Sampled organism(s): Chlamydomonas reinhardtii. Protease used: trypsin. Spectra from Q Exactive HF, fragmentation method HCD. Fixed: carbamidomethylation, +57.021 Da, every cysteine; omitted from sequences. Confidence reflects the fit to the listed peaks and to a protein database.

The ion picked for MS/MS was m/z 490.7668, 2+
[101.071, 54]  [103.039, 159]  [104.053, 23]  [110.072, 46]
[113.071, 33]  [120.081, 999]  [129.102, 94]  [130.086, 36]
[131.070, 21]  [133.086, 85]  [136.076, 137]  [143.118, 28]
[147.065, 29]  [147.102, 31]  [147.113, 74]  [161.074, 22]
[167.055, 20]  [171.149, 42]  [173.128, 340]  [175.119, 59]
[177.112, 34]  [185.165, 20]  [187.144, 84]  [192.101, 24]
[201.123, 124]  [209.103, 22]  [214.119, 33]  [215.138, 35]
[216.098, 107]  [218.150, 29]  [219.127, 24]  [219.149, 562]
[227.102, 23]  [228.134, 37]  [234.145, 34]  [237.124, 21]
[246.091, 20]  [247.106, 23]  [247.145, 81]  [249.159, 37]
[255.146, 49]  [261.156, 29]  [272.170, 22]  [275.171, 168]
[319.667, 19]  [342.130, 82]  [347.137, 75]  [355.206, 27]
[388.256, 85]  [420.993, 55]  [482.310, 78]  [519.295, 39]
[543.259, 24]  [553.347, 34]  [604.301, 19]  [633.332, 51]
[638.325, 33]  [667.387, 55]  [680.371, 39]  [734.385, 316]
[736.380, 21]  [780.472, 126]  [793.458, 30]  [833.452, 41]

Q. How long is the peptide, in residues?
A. A total of 9 residues.

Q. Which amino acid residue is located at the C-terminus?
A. K, lysine.

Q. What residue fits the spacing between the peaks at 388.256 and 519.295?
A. Observed difference: 131.039. Matching residue: methionine (M). Residue mass: 131.040.

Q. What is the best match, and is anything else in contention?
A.
  FVTNMLGAK, 0.99

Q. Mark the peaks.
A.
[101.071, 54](?)  [103.039, 159](?)  [104.053, 23](M immonium)  [110.072, 46](?)
[113.071, 33](?)  [120.081, 999](F immonium)  [129.102, 94](y1-H2O)  [130.086, 36](y1-NH3)
[131.070, 21](?)  [133.086, 85](?)  [136.076, 137](?)  [143.118, 28](?)
[147.065, 29](?)  [147.102, 31](?)  [147.113, 74](y1)  [161.074, 22](?)
[167.055, 20](?)  [171.149, 42](?)  [173.128, 340](?)  [175.119, 59](?)
[177.112, 34](?)  [185.165, 20](?)  [187.144, 84](?)  [192.101, 24](?)
[201.123, 124](y2-NH3)  [209.103, 22](?)  [214.119, 33](?)  [215.138, 35](?)
[216.098, 107](internal TN)  [218.150, 29](y2)  [219.127, 24](?)  [219.149, 562](a2)
[227.102, 23](?)  [228.134, 37](?)  [234.145, 34](?)  [237.124, 21](?)
[246.091, 20](internal NM)  [247.106, 23](?)  [247.145, 81](b2)  [249.159, 37](?)
[255.146, 49](?)  [261.156, 29](?)  [272.170, 22](?)  [275.171, 168](y3)
[319.667, 19](?)  [342.130, 82](?)  [347.137, 75](internal TNM)  [355.206, 27](?)
[388.256, 85](y4)  [420.993, 55](?)  [482.310, 78](?)  [519.295, 39](y5)
[543.259, 24](?)  [553.347, 34](?)  [604.301, 19](?)  [633.332, 51](y6)
[638.325, 33](?)  [667.387, 55](?)  [680.371, 39](?)  [734.385, 316](y7)
[736.380, 21](?)  [780.472, 126](?)  [793.458, 30](?)  [833.452, 41](y8)

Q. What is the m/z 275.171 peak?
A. The signal at m/z 275.171 is annotated y3: the last 3 residues (GAK), charge 1+.

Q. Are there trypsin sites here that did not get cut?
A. No site was missed.